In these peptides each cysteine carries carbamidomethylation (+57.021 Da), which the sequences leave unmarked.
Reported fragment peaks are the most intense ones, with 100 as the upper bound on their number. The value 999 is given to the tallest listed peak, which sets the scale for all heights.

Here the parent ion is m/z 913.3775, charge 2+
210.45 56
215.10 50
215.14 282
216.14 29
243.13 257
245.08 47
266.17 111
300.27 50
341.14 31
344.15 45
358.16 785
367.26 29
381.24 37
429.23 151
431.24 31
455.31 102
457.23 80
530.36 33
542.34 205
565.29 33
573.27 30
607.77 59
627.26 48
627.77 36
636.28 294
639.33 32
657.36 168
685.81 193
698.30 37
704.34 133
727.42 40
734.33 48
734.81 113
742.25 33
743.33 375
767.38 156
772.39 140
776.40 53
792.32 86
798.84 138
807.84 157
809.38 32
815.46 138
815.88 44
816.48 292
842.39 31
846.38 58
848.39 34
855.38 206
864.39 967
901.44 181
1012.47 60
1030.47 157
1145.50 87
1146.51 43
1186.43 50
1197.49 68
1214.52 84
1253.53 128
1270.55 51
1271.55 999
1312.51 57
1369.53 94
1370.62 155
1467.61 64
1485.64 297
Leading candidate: IEDVGS[Phospho]DEEDDSGK[Label:2H(4)]DK[Label:2H(4)]
Confidence: 0.99
Modified residues: phosphorylation on S6, a SILAC label on K14 and a SILAC label on K16 | Calculated mass: 1824.7390 Da | Precursor mass error: +0.8 ppm | Observed mass: 1824.740 Da | Residues the ladder does not order: I1-E2, G13-K14, D15-K16
Interpreted peaks: y12-H3PO4 = 1271.55; precursor-H3PO4^2+ = 864.39; b3 = 358.16; y14-H3PO4^2+ = 743.33; y14-H3PO4 = 1485.64; y12-H3PO4^2+ = 636.28; a2 = 215.14; b2 = 243.13; y5 = 542.34; y13-H3PO4^2+ = 685.81; y8 = 901.44; y6 = 657.36; y15-H3PO4^2+ = 807.84; y9 = 1030.47; y13-H3PO4 = 1370.62; a4 = 429.23; y7 = 772.39; y13^2+ = 734.81; y2 = 266.17; y4 = 455.31; y12 = 1369.53; y10 = 1145.50; y14^2+ = 792.32; y11-H3PO4 = 1214.52; b4 = 457.23; y9-H2O = 1012.47; y11-H3PO4^2+ = 607.77; y11 = 1312.51; internal DV = 215.10; b11-H3PO4 = 1186.43; internal ED = 245.08; internal EDV = 344.15; b7-H3PO4 = 698.30

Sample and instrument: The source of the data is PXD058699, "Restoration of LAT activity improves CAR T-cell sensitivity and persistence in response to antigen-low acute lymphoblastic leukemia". This one is from Homo sapiens. Sample details: strain: Jurkat (CD22BBz CAR clone) co-incubated with NALM6; material: cells; time: 15 min co-incubation; extract: phosphopeptides (TiO2 and Fe-NTA enrichment); fraction: high pH fraction 5. The proteins were cleaved with trypsin. Setup: Q Exactive HF-X, HCD.